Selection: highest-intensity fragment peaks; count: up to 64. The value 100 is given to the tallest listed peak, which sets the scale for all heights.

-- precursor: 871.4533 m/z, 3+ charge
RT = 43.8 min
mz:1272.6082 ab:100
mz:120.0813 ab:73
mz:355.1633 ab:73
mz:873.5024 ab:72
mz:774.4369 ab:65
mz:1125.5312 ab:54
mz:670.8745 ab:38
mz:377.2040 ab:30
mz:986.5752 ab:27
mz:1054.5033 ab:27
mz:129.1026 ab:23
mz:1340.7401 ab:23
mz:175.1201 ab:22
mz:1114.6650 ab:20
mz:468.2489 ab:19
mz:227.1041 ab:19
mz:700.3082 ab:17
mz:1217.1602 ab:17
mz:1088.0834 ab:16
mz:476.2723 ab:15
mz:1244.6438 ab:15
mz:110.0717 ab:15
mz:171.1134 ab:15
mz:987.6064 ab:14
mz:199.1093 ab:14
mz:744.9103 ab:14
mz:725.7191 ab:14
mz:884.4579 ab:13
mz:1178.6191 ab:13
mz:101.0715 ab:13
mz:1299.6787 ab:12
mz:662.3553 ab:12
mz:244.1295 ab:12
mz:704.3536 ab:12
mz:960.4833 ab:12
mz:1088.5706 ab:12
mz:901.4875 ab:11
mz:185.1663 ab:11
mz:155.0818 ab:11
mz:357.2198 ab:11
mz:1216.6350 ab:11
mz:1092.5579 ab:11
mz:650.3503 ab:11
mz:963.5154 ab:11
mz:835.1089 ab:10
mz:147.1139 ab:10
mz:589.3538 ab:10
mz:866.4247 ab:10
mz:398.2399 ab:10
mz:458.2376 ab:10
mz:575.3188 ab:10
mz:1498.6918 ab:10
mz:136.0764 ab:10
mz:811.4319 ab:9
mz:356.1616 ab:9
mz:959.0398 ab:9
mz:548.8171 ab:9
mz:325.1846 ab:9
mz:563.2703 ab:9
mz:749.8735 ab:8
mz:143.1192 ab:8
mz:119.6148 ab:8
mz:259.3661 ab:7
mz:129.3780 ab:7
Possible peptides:
1) DATQFHPTGVAFPEQIVGQLVTEK [99%]
Chemical formula: C118H182N30O37
Calculated mass: 2611.3282 Da
Precursor error: +3.8 ppm
Backbone bonds with an ion: 12 of 23
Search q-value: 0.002
Specificity: one end was not made by the enzyme
Order not fixed by the main ion series: D1-H6, P7-V10, P13-E14, G18-Q19, T22-E23
Assigned peaks:
mz:1272.6082 ab:100 b12
mz:120.0813 ab:73 imm F
mz:355.1633 ab:73 internal-PEQ
mz:873.5024 ab:72 y8
mz:774.4369 ab:65 y7
mz:1125.5312 ab:54 b11
mz:670.8745 ab:38 y12++
mz:377.2040 ab:30 y3
mz:986.5752 ab:27 y9
mz:1054.5033 ab:27 b10
mz:129.1026 ab:23 y1-H2O
mz:1340.7401 ab:23 y12
mz:175.1201 ab:22 unassigned
mz:1114.6650 ab:20 y10
mz:468.2489 ab:19 internal-PEQI
mz:227.1041 ab:19 internal-PE
mz:700.3082 ab:17 b6
mz:1217.1602 ab:17 unassigned
mz:1088.0834 ab:16 unassigned
mz:476.2723 ab:15 y4
mz:1244.6438 ab:15 unassigned
mz:110.0717 ab:15 imm H
mz:171.1134 ab:15 internal-VA
mz:987.6064 ab:14 unassigned
mz:199.1093 ab:14 internal-PT
mz:744.9103 ab:14 unassigned
mz:725.7191 ab:14 unassigned
mz:884.4579 ab:13 unassigned
mz:1178.6191 ab:13 unassigned
mz:101.0715 ab:13 imm Q
mz:1299.6787 ab:12 unassigned
mz:662.3553 ab:12 y12-NH3++
mz:244.1295 ab:12 unassigned
mz:704.3536 ab:12 unassigned
mz:960.4833 ab:12 unassigned
mz:1088.5706 ab:12 unassigned
mz:901.4875 ab:11 unassigned
mz:185.1663 ab:11 unassigned
mz:155.0818 ab:11 unassigned
mz:357.2198 ab:11 unassigned
mz:1216.6350 ab:11 unassigned
mz:1092.5579 ab:11 unassigned
mz:650.3503 ab:11 unassigned
mz:963.5154 ab:11 unassigned
mz:835.1089 ab:10 unassigned
mz:147.1139 ab:10 y1
mz:589.3538 ab:10 y5
mz:866.4247 ab:10 unassigned
mz:398.2399 ab:10 internal-QIVG
mz:458.2376 ab:10 unassigned
mz:575.3188 ab:10 unassigned
mz:1498.6918 ab:10 b14
mz:136.0764 ab:10 unassigned
mz:811.4319 ab:9 unassigned
mz:356.1616 ab:9 unassigned
mz:959.0398 ab:9 unassigned
mz:548.8171 ab:9 y10-H2O++
mz:325.1846 ab:9 unassigned
mz:563.2703 ab:9 b11++
mz:749.8735 ab:8 unassigned
mz:143.1192 ab:8 internal-VA-CO
mz:119.6148 ab:8 unassigned
mz:259.3661 ab:7 unassigned
mz:129.3780 ab:7 unassigned

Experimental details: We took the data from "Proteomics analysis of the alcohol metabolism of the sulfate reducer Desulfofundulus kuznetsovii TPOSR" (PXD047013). Sample source (organism): Desulfofundulus sp. TPOSR. Sample details: strain: TPOSR (DSM 110707); genome: GCF_011393055.1; material: cells; treatment: lactate (20 mM) as electron donor; time: mid-exponential phase. The digestion used trypsin. Run on Orbitrap Exploris 480, fragmented with HCD.